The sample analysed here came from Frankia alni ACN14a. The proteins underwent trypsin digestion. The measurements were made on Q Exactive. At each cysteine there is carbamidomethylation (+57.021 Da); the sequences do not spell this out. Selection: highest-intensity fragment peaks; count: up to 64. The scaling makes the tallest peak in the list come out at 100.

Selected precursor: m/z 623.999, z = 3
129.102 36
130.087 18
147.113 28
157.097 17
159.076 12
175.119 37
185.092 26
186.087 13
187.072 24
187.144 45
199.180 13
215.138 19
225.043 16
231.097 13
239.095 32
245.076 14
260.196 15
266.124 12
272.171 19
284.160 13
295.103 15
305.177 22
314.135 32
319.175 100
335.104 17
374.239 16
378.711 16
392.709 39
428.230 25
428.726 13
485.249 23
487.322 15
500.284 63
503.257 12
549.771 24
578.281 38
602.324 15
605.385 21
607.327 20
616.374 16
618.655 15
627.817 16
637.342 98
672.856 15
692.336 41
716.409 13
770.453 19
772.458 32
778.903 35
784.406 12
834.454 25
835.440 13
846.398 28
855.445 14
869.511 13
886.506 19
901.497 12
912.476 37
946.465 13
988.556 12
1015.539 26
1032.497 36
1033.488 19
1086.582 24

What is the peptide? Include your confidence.
RITEHFANEGVELNLK
ID confidence: 99%

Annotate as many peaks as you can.
y1-H2O = 129.102, y1-NH3 = 130.087, y1 = 147.113, internal-GV = 157.097, internal-EG-CO = 159.076, internal-AN = 186.087, internal-EG = 187.072, internal-IT-CO = 187.144, internal-IT = 215.138, internal-TE = 231.097, y2 = 260.196, b5++ = 319.175, y3 = 374.239, b6++ = 392.709, b7++ = 428.230, b8++ = 485.249, y4 = 487.322, b4 = 500.284, b9++ = 549.771, b10++ = 578.281, y5 = 616.374, b11++ = 627.817, b5 = 637.342, b12++ = 692.336, y7 = 772.458, b6 = 784.406, b7 = 855.445, y8 = 901.497, y9 = 1015.539, y10 = 1086.582

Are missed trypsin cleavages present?
Cleavage was missed after R1, for a total of 1.